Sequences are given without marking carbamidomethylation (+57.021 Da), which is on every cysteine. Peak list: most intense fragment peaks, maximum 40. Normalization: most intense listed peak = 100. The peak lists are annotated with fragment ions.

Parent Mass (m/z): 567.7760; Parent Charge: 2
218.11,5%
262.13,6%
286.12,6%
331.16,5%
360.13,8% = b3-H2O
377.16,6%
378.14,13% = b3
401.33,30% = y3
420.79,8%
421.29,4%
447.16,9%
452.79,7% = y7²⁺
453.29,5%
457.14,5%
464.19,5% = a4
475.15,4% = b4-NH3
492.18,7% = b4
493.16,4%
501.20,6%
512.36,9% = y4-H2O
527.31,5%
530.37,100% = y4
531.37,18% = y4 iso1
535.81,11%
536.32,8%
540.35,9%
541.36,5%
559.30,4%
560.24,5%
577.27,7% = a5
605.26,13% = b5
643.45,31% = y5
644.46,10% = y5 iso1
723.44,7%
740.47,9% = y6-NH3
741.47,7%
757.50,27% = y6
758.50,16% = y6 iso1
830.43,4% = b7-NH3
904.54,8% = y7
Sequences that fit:
1. DDM(ox)NIEIIR [high]
Modifications: oxidation on M3
Formula: C46H79N13O18S
Calculated mass: 1133.5387 Da
Explained intensity: 71%
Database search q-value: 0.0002
From protein: V-type proton ATPase subunit d (VMA6, P32366)
Location: 173-181
Organism: Saccharomyces cerevisiae

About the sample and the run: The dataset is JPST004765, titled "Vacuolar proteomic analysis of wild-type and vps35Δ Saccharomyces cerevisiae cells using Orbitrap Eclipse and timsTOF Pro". Source organism: Saccharomyces cerevisiae. Experimental condition: strain: BY4741; material: isolated vacuoles; genotype: wild type; time: stationary phase. Digested with trypsin. The fragment scans are low resolution (about ±0.5 m/z).